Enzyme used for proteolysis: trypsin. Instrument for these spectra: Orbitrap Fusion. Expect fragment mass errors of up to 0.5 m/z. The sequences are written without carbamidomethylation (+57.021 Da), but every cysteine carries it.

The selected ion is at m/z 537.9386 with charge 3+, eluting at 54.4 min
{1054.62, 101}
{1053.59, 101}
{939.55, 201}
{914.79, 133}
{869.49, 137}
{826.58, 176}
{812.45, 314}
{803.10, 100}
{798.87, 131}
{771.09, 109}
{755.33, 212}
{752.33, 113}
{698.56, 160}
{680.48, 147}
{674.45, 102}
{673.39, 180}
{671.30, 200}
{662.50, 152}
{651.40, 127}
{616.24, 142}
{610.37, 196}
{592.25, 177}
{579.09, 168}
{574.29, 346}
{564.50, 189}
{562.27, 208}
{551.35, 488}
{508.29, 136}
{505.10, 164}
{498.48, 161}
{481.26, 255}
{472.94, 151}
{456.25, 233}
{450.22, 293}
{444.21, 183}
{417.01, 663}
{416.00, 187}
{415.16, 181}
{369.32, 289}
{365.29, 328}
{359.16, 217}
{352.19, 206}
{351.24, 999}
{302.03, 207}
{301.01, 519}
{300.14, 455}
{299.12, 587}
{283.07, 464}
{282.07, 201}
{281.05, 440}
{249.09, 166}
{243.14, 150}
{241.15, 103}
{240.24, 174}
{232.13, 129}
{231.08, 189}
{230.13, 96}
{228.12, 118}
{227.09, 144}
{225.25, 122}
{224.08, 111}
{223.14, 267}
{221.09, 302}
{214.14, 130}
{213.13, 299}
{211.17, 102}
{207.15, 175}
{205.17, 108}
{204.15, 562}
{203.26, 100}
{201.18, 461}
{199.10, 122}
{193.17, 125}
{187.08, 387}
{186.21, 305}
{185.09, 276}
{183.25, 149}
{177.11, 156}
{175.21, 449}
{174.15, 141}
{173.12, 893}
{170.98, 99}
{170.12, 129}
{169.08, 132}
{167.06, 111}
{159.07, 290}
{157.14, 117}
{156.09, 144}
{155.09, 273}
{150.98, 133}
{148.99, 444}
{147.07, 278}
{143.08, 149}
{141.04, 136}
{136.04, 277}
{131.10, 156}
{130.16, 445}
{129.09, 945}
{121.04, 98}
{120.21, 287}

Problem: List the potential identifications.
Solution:
1. AGEKLDGEGGFTVFGK, probability 99%

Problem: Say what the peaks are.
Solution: 147.07: y1 | 204.15: y2 | 351.24: y3 | 450.22: y4 | 551.35: y5 | 755.33: y7 | 812.45: y8 | 771.09: y15++ | 129.09: b2 | 671.30: b7 | 186.21: y2-H2O | 481.26: b5-H2O | 230.13: a3 | 120.21: Imm-F | 352.19: y3 13C

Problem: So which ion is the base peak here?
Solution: m/z: 351.24 | Ion: y3 | Description: the last 3 residues (FGK), charge 1+

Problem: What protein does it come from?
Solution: Dihydrodipicolinate reductase (MSMEG_0894, A0QQV9), residues 373 to 388.